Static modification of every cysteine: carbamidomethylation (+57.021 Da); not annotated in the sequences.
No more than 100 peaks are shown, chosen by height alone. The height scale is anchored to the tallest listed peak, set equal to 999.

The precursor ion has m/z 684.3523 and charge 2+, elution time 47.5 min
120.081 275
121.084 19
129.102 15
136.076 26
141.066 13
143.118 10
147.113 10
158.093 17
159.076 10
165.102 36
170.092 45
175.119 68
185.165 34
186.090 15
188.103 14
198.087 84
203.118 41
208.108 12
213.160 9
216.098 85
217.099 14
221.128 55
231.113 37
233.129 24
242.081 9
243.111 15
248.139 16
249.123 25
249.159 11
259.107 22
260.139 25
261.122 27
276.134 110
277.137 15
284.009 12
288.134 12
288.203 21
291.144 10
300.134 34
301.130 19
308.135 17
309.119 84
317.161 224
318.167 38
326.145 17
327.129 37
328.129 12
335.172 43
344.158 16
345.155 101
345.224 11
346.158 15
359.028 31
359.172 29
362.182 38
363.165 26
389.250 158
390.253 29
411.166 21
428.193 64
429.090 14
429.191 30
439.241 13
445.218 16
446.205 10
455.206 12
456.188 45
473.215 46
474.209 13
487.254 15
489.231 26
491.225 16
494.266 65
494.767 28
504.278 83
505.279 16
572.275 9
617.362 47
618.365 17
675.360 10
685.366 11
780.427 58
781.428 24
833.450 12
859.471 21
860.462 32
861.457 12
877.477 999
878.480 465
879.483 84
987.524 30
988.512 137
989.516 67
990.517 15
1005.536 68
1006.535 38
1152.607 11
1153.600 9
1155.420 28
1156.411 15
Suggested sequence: GGTFQPYLDTLR (0.99)
Modified residues: none
Elemental formula: C62H94N16O19
Mass error: +1.4 ppm
Matched intensity: 74%
Cleavages seen: 9 of 11
Residues whose order the peaks leave open: G1-T3
Fragment assignments: 120.08 (imm F) | 121.08 (imm F isotope) | 136.08 (imm Y) | 141.07 (internal GT-H2O) | 158.09 (y_1-NH3) | 159.08 (internal GT) | 175.12 (y_1) | 188.10 (a_3) | 198.09 (b_3-H2O) | 216.10 (b_3) | 217.10 (b_3 isotope) | 221.13 (internal TF-CO) | 231.11 (internal TF-H2O) | 233.13 (internal PY-CO) | 248.14 (internal FQ-CO) | 249.12 (internal TF) | 261.12 (internal PY) | 276.13 (internal FQ) | 277.14 (internal FQ isotope) | 288.20 (y_2) | 335.17 (a_4) | 345.16 (b_4-H2O) | 346.16 (b_4-H2O isotope) | 363.17 (b_4) | 389.25 (y_3) | 390.25 (y_3 isotope) | 439.24 (y_7 2+) | 473.22 (b_5-H2O) | 487.25 (y_4-NH3) | 489.23 (internal PYLD) | 491.23 (b_5) | 494.27 (y_8-H2O 2+) | 494.77 (y_8-H2O 2+ isotope) | 504.28 (y_4) | 505.28 (y_4 isotope) | 617.36 (y_5) | 618.37 (y_5 isotope) | 780.43 (y_6) | 781.43 (y_6 isotope) | 859.47 (y_7-H2O) | 877.48 (y_7) | 878.48 (y_7 isotope) | 879.48 (y_7 2nd isotope) | 987.52 (y_8-H2O) | 988.51 (y_8-NH3) | 989.52 (y_8-NH3 isotope) | 990.52 (y_8-NH3 2nd isotope) | 1005.54 (y_8) | 1006.54 (y_8 isotope) | 1152.61 (y_9) | 1153.60 (y_9 isotope)

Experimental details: In terms of species, the sample is from Homo sapiens. Fragmentation | HCD.